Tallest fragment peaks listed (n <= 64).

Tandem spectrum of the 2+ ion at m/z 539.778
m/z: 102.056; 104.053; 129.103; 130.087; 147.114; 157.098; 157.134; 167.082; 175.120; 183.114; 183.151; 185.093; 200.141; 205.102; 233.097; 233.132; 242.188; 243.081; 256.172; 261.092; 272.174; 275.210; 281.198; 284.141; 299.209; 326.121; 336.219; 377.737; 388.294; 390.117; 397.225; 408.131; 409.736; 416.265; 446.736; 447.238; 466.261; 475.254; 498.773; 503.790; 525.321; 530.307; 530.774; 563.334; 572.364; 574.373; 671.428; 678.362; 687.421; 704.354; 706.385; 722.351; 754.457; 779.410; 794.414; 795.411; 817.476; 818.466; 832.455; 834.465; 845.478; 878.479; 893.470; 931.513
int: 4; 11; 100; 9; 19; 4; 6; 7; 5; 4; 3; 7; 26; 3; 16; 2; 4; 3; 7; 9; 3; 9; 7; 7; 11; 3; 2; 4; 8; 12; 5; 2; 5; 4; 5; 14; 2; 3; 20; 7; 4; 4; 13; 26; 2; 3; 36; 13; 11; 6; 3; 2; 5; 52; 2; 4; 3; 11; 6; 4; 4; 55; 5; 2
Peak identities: y1 +K = 147.114; y2 +K = 275.210; y3 +L = 388.294; y4 +W = 574.373; y5 +P = 671.428; y5++ = 336.219; y6 +M[+15.9949] = 818.466; y6++ = 409.736; y7++ +M = 475.254; b2 +EM = 261.092; b3 +M[+15.9949] = 408.131; y1-H2O = 129.103; y1-NH3 = 130.087; y6-CH4SO++ = 377.737; b2-H2O = 243.081; b3-H2O = 390.117; a1 = 102.056; a2 = 233.097; prec-H2O++ = 530.774; PWL internal = 397.225; PWLK internal = 525.321; imm(M) = 104.053
Rank 1: EMM[+15.9949]PWLKK
Conf.: confident, 99%
Calculated monoisotopic mass: 1077.5351 Da; Explained intensity: 44%; Backbone bonds with an ion: 7 of 7; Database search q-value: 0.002; From protein: Ketol-acid reductoisomerase (NADP(+)) (ilvC, A0A8S0XBV1); Taxon: Acididesulfobacillus acetoxydans; Observed mass: 1077.541 Da; Residues whose order the peaks leave open: none

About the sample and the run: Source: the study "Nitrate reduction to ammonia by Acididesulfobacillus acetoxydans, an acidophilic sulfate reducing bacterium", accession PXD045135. organism=Acididesulfobacillus acetoxydans. Experimental condition: strain: DSM 29876; material: cells; medium: anoxic basal medium with glycerol and yeast extract; time: mid-exponential phase; treatment: sulfate as electron acceptor (20 mM sulfate). Proteolysis: trypsin. Fragmentation was carried out by HCD, with Orbitrap Exploris 480 as the instrument.